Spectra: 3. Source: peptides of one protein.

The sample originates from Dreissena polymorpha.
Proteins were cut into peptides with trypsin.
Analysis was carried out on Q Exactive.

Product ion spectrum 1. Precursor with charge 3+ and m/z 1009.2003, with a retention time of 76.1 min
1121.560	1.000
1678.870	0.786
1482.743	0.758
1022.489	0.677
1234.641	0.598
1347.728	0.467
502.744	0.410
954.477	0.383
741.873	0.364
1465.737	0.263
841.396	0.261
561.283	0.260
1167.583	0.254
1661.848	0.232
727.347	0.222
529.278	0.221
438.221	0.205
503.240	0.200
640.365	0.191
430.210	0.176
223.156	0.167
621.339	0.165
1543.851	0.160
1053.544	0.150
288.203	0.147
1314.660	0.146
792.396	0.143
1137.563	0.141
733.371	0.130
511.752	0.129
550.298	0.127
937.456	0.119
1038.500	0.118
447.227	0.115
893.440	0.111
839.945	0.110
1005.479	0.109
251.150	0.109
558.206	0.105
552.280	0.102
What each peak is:
* 1121.560 = b11
* 1678.870 = y17
* 1482.743 = y15
* 1022.489 = b10
* 1234.641 = b12
* 1347.728 = b13
* 502.744 = b10-H2O²⁺
* 954.477 = y10
* 741.873 = y15²⁺
* 1465.737 = y15-NH3
* 841.396 = y9
* 561.283 = b11²⁺
* 1167.583 = y12
* 1661.848 = y17-NH3
* 727.347 = y8
* 529.278 = int PAFNV
* 438.221 = b9-H2O²⁺
* 503.240 = b10-NH3²⁺
* 430.210 = int PAFN
* 223.156 = a2
* 621.339 = b6
* 1543.851 = b15
* 1053.544 = y11
* 1314.660 = y13
* 792.396 = b8
* 733.371 = y15-NH3²⁺
* 511.752 = b10²⁺
* 550.298 = b5
* 937.456 = y10-NH3
* 447.227 = b9²⁺
* 893.440 = b9
* 839.945 = y17²⁺
* 251.150 = b2
* 552.280 = b11-H2O²⁺
Suggested sequence: HIADLAGNTEVILPVPAFNVINGGSHAGNK
How sure: confident
Other candidates: -

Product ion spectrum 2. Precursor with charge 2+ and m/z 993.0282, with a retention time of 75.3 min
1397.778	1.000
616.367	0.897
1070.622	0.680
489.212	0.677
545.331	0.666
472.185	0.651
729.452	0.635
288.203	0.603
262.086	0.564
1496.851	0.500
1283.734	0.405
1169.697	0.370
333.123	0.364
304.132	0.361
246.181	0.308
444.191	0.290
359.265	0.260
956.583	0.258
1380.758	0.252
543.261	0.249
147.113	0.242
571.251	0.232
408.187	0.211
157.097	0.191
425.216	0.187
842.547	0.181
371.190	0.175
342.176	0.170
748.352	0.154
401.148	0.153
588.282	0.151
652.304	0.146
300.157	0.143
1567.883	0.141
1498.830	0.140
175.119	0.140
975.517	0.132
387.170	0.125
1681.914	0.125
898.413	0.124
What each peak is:
* 1397.778 = y13
* 616.367 = y6
* 1070.622 = y10
* 489.212 = b5
* 545.331 = y5
* 472.185 = b5-NH3
* 729.452 = y7
* 262.086 = int M(ox)N
* 1496.851 = y14
* 1283.734 = y12
* 1169.697 = y11
* 333.123 = int M(ox)NA
* 304.132 = b3
* 246.181 = y2
* 359.265 = y3
* 956.583 = y9
* 1380.758 = y13-NH3
* 147.113 = y1
* 571.251 = b6-NH3
* 157.097 = b2
* 425.216 = b5-CH4SO
* 371.190 = int IAGE
* 342.176 = int NNI
* 401.148 = b4-NH3
* 588.282 = b6
* 300.157 = int GEL
* 1567.883 = y15
* 1681.914 = y16
* 898.413 = b9-NH3
Suggested sequence: GVM(ox)NAVNNVNNIIAGELVK
How sure: confident
Other candidates: -

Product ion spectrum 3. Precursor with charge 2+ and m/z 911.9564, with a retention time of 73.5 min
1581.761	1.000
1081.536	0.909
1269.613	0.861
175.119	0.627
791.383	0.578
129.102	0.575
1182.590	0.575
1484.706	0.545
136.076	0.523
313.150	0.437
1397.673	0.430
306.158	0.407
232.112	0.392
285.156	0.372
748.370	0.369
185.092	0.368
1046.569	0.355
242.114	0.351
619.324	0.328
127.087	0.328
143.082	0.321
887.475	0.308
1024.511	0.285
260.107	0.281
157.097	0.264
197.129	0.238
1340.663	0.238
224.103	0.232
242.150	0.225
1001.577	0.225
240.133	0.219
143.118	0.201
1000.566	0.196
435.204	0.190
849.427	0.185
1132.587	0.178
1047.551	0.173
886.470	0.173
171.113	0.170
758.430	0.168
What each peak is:
* 1581.761 = y15
* 1081.536 = y9
* 1269.613 = y11
* 175.119 = y1
* 791.383 = y15²⁺
* 1182.590 = y10
* 1484.706 = y14
* 136.076 = immonium Y
* 313.150 = int PSGA
* 1397.673 = y13
* 306.158 = y2
* 748.370 = y6
* 185.092 = int PS
* 242.114 = int PSG
* 619.324 = y5
* 143.082 = b2
* 1024.511 = y8
* 157.097 = int PS-CO
* 197.129 = int VP
* 1340.663 = y12
* 224.103 = int PSG-H2O
* 242.150 = b3
* 143.118 = int AV-CO
* 435.204 = y3
* 171.113 = int AV
Suggested sequence: AAVPSGASTGIYEALEMR
How sure: confident
Other candidates: -

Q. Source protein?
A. Enolase (DPMN_159151, A0A9D4IQG2).

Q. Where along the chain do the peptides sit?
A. AAVPSGASTGIYEALEMR (33-50), GVMNAVNNVNNIIAGELVK (61-79), HIADLAGNTEVILPVPAFNVINGGSHAGNK (133-162).

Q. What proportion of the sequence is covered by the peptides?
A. They cover 67 of 436 residues (15%).